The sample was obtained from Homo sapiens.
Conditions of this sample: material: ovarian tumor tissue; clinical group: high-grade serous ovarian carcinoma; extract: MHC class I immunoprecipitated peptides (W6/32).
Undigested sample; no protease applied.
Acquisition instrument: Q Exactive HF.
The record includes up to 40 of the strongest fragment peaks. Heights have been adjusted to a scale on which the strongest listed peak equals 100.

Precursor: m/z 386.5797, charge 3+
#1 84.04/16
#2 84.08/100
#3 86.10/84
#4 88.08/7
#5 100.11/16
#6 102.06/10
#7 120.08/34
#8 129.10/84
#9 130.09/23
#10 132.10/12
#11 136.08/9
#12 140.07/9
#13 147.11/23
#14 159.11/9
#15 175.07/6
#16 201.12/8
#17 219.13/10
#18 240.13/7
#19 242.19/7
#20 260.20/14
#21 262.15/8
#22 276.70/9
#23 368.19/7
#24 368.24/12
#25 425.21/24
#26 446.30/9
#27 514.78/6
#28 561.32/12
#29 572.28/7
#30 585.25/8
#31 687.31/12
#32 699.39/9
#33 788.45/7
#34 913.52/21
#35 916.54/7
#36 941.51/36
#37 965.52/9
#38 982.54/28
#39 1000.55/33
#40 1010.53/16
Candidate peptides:
  KIKQVDSVLK (0.99)
Bonds covered: 6 of 9
Protein match: Nesprin-2 (SYNE2, Q8WXH0)
Residues: 1890-1899
Ions assigned:
#1 84.04/16 <imm. Q-NH3>
#2 84.08/100 <imm. K-NH3>
#3 86.10/84 <imm. L/I>
#4 88.08/7 <?>
#5 100.11/16 <?>
#6 102.06/10 <?>
#7 120.08/34 <?>
#8 129.10/84 <y1-H2O+>
#9 130.09/23 <y1-NH3+>
#10 132.10/12 <?>
#11 136.08/9 <?>
#12 140.07/9 <?>
#13 147.11/23 <y1+>
#14 159.11/9 <?>
#15 175.07/6 <?>
#16 201.12/8 <?>
#17 219.13/10 <?>
#18 240.13/7 <?>
#19 242.19/7 <b2+>
#20 260.20/14 <y2+>
#21 262.15/8 <?>
#22 276.70/9 <?>
#23 368.19/7 <?>
#24 368.24/12 <?>
#25 425.21/24 <?>
#26 446.30/9 <y4+>
#27 514.78/6 <?>
#28 561.32/12 <y5+>
#29 572.28/7 <?>
#30 585.25/8 <?>
#31 687.31/12 <?>
#32 699.39/9 <?>
#33 788.45/7 <y7+>
#34 913.52/21 <?>
#35 916.54/7 <y8+>
#36 941.51/36 <?>
#37 965.52/9 <?>
#38 982.54/28 <?>
#39 1000.55/33 <?>
#40 1010.53/16 <?>